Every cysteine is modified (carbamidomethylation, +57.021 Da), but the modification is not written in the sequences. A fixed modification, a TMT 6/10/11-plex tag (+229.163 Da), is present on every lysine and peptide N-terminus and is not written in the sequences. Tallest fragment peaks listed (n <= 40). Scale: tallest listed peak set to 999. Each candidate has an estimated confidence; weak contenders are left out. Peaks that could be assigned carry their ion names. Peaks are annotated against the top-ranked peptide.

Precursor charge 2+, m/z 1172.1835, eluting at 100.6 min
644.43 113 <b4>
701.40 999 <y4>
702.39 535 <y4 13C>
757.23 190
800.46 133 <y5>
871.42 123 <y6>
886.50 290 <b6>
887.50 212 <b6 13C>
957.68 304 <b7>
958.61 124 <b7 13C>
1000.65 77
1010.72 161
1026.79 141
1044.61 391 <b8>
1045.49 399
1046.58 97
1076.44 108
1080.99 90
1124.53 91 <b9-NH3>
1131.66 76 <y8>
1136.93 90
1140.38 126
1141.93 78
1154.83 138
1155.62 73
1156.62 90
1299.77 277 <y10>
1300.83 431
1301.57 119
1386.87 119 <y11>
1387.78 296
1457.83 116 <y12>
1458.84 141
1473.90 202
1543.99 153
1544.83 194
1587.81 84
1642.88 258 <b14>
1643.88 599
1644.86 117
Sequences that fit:
1) VSVQ[+0.9840]LEASPAFLAVPVEK, 0.90
Elemental formula: C103[13C]8H181N21[15N]2O31
Bonds covered: 8 of 17
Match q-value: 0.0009
Protein: Alpha-2-macroglobulin (A2M, P01023)
Measured neutral mass: 2342.352 Da
Residues the ladder does not order: V1-Q4, L5-E6, P9-A10, F11-L12, P15-K18

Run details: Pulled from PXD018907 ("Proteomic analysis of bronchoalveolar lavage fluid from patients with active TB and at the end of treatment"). Sample from Homo sapiens. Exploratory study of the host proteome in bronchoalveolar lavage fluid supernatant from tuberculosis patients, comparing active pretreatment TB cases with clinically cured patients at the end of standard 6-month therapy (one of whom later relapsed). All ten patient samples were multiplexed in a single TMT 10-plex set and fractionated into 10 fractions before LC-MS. Experimental condition: material: bronchoalveolar lavage fluid supernatant; mixed groups: active TB pretreatment and end of treatment in one TMT set; extract: albumin and IgG depleted, C18 StageTip fractionated peptides; fraction: fraction 6. Peptides were produced with trypsin as the protease. Acquisition: CID on Orbitrap Fusion Lumos. Fragment masses are of low resolution, good to about 0.5 m/z.